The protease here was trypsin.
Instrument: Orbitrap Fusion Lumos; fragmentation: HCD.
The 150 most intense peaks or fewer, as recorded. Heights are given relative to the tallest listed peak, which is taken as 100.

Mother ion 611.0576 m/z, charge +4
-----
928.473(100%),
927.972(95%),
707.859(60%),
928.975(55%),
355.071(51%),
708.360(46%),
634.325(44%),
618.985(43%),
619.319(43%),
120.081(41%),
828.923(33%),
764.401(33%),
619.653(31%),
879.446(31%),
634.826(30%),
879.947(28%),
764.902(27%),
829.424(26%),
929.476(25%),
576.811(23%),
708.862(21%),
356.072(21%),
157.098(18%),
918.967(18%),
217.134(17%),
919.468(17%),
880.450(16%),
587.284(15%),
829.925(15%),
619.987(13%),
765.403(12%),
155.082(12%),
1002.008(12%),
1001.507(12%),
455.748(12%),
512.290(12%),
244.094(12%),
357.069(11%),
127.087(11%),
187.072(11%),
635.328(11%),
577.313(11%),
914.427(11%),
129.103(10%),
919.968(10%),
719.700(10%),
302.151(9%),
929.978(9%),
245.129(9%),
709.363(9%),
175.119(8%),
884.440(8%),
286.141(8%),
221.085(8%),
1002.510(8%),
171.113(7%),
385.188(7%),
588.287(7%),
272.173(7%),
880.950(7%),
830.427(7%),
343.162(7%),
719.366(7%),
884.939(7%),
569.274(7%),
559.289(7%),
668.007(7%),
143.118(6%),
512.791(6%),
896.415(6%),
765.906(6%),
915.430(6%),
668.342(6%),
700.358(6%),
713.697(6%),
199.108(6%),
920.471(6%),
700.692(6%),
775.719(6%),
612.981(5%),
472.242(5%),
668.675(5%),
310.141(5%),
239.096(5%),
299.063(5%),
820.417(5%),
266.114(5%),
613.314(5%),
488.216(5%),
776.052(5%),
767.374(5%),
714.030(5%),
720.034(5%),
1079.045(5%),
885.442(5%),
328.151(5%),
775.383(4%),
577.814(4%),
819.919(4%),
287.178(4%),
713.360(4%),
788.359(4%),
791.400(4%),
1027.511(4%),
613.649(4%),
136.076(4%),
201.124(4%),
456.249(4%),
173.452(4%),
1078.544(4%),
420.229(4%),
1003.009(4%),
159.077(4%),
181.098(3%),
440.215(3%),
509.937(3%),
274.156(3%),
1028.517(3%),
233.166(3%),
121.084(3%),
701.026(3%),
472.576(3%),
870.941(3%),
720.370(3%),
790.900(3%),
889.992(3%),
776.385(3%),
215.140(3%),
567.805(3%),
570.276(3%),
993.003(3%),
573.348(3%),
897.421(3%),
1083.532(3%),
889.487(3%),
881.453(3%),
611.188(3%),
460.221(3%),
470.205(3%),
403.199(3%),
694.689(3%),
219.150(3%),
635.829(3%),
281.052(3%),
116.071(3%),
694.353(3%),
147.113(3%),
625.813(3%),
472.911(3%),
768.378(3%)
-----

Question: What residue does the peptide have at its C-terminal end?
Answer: Arginine [R].

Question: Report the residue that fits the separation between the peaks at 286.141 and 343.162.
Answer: Observed difference: 57.021. Matching residue: glycine (G). Residue mass: 57.021.

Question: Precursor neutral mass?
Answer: A neutral mass of 2440.201 Da follows from (m/z − 1.00728) × 4.

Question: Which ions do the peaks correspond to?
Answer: y1 at 175.119; y4 at 573.348; y4^2+ at 287.178; y6^2+ at 420.229; y7^2+ at 455.748; y8^2+ at 512.290; y9^2+ at 576.811; y10^2+ at 634.325; y11^2+ at 707.859; y11^3+ at 472.242; y12^2+ at 764.401; y12^3+ at 509.937; y13^2+ at 828.923; y14^2+ at 879.446; y15^2+ at 927.972; y15^3+ at 618.985; y16^2+ at 1001.507; y16^3+ at 668.007; y17^3+ at 700.358; y18^2+ at 1078.544; y18^3+ at 719.366; b2 at 157.098; b3 at 286.141; b4 at 343.162; b5 at 440.215; b6 at 587.284; b9 at 914.427; b10 at 1027.511; b19^3+ at 713.360; y9-18^2+ at 567.805; y10-17^2+ at 625.813; y13-18^2+ at 819.919; y13-17^2+ at 820.417; y14-17^2+ at 870.941; y15-18^2+ at 918.967; b6-18 at 569.274; b8-18 at 767.374; b9-18 at 896.415; a2 at 129.103; a6 at 559.289; internal-GP-28 at 127.087; internal-GP at 155.082; internal-GE-28 at 159.077; internal-PT-28 at 171.113; internal-PT-18 at 181.098; internal-GE at 187.072; internal-PT at 199.108; internal-PF-28 at 217.134; internal-GEG at 244.094; internal-PF at 245.129; internal-GPF at 302.151; internal-PTE-18 at 310.141; internal-PTE at 328.151; immonium F at 120.081; immonium F 13C at 121.084; y7^2+ 13C at 456.249; y11^3+ 13C at 472.576; y11^3+ 13C2 at 472.911; y8^2+ 13C at 512.791; b6-18 13C at 570.276; y9^2+ 13C at 577.313; y9^2+ 13C2 at 577.814; b6 13C at 588.287; y15^3+ 13C at 619.319; y15^3+ 13C2 at 619.653; y15^3+ 13C3 at 619.987; y10^2+ 13C at 634.826; y10^2+ 13C2 at 635.328; y10^2+ 13C3 at 635.829; y16^3+ 13C at 668.342; y16^3+ 13C2 at 668.675; y17^3+ 13C at 700.692; y17^3+ 13C2 at 701.026; y11^2+ 13C at 708.360; y11^2+ 13C2 at 708.862; y11^2+ 13C3 at 709.363; b19^3+ 13C at 713.697; b19^3+ 13C2 at 714.030; y18^3+ 13C at 719.700; y18^3+ 13C2 at 720.034; y18^3+ 13C3 at 720.370; y12^2+ 13C at 764.902; y12^2+ 13C2 at 765.403; y12^2+ 13C3 at 765.906; b8-18 13C at 768.378; y13^2+ 13C at 829.424; y13^2+ 13C2 at 829.925; y13^2+ 13C3 at 830.427; y14^2+ 13C at 879.947; y14^2+ 13C2 at 880.450; y14^2+ 13C3 at 880.950; b9-18 13C at 897.421; b9 13C at 915.430; y15-18^2+ 13C at 919.468; y15-18^2+ 13C2 at 919.968; y15-18^2+ 13C3 at 920.471; y15^2+ 13C at 928.473; y15^2+ 13C2 at 928.975; y15^2+ 13C3 at 929.476; y16^2+ 13C at 1002.008; y16^2+ 13C2 at 1002.510; y16^2+ 13C3 at 1003.009; b10 13C at 1028.517; y18^2+ 13C at 1079.045

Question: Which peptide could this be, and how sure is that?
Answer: VGEGPFPTELFDEIAHEIRER (confidence 0.99)

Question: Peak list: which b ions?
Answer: b2, b3, b4, b5, b6, b9, b10 and b19.